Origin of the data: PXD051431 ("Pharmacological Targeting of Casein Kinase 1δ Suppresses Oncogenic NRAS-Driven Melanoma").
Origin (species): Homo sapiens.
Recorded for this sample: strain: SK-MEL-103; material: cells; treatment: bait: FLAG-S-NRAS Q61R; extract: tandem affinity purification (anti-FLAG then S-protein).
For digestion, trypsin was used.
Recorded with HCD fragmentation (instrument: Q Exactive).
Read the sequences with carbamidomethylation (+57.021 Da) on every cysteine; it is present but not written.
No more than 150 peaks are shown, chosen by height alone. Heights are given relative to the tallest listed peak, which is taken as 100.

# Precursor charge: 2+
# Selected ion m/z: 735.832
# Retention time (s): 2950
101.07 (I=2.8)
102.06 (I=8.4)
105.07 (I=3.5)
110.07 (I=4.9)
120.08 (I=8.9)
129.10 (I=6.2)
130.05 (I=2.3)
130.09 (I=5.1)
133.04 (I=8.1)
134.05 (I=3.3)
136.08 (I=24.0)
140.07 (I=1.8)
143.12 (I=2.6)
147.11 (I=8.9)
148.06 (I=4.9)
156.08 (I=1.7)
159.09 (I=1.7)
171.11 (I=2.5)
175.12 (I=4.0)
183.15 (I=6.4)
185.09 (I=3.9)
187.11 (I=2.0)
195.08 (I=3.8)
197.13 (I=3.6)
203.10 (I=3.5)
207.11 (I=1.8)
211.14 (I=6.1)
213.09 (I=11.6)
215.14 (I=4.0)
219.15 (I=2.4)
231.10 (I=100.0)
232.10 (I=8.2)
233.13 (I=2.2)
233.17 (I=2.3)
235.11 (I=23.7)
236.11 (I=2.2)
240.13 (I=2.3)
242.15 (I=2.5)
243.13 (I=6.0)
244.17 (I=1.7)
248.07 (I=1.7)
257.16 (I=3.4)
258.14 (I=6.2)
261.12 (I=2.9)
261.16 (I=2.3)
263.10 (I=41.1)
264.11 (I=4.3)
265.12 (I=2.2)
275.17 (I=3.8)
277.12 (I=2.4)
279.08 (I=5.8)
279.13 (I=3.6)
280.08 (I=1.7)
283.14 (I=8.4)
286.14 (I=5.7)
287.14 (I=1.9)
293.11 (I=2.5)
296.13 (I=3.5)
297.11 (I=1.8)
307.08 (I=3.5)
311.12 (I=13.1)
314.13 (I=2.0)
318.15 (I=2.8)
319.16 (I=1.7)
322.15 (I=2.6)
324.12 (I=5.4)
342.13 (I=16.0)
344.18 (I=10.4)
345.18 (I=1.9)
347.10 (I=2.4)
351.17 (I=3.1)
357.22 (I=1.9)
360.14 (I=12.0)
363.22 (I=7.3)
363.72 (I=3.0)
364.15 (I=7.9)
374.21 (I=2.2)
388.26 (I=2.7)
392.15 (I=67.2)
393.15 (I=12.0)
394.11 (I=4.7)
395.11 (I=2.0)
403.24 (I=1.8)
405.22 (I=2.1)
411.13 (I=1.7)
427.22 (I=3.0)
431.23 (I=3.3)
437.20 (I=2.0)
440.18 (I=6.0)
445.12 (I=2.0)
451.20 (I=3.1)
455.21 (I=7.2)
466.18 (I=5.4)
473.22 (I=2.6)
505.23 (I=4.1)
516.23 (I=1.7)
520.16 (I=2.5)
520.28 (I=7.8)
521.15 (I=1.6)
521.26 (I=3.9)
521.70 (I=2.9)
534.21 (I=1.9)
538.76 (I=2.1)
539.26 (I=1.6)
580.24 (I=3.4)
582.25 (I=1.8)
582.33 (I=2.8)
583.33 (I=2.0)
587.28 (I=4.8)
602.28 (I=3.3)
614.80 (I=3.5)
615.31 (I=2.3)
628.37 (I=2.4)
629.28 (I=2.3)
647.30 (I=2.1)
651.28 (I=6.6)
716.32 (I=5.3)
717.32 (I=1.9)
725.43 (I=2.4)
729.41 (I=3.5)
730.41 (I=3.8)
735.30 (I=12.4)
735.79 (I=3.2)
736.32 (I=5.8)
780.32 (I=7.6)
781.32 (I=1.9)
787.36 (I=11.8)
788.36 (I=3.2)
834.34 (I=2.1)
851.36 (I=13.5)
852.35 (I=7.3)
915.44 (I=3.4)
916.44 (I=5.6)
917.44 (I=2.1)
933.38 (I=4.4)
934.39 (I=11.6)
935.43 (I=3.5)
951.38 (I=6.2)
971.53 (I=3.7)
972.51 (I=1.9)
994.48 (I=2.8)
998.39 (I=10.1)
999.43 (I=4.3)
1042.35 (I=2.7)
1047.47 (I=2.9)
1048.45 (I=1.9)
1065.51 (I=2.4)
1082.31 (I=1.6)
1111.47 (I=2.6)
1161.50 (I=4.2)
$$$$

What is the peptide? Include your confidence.
ETELFAEAEEM(ox)R 99%

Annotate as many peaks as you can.
y1 +R	175.12
y2 +M(ox)	322.15
y3 +E	451.20
y4 +E	580.24
y5 +A	651.28
y6 +E	780.32
y7 +A	851.36
b2 +ET	231.10
b3 +E	360.14
b4 +L	473.22
y5-CH4SO	587.28
y6-CH4SO	716.32
y7-CH4SO	787.36
b2-H2O	213.09
b3-H2O	342.13
b4-H2O	455.21
b5-H2O	602.28
a1	102.06
a2	203.10
int(TEL)	344.18
immonium F	120.08
b2 13C	232.10
int(TEL) 13C	345.18
y6 13C	781.32
y7-CH4SO 13C	788.36
y7 13C	852.35

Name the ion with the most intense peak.
The m/z 231.10 peak is b2, meaning the first 2 residues (ET), charge 1+.